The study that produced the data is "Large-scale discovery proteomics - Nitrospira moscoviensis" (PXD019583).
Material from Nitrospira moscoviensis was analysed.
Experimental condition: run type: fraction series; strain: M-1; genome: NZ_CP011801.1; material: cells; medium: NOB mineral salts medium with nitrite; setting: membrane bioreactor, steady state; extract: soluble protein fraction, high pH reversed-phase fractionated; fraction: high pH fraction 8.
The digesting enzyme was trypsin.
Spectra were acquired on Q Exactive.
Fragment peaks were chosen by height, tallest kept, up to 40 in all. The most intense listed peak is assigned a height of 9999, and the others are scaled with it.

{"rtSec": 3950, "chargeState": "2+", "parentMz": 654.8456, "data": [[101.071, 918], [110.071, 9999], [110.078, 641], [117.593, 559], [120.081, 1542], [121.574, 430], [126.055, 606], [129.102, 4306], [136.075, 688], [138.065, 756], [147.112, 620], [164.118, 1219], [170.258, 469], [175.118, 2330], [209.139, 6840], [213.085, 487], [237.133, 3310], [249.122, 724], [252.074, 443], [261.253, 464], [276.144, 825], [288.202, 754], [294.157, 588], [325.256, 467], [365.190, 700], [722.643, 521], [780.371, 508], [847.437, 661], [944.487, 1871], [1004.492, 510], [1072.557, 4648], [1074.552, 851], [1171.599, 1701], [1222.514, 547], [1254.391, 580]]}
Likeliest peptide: HVGAPWLEMIR
How sure: 99%
Elemental formula: C60H93N17O14S
Monoisotopic mass: 1307.6809 Da
Precursor mass error: -3.2 ppm
Bonds covered: 6 of 10
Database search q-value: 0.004
Source protein: Plastocyanin-like domain-containing protein (NITMOv2_3660, A0A0K2GHG0)
Residues: 692-702
Protein's organism: Nitrospira moscoviensis
Precursor neutral mass: 1307.677 Da
Order taken from the database: H1-V2, W6-M9
Labelled peaks: imm(H) 110.07, y1 175.12, a2 209.14, b2 237.13, b3-H2O 276.14, y2 288.20, b3 294.16, b4 365.19, y6 847.44, y7 944.49, y9 1072.56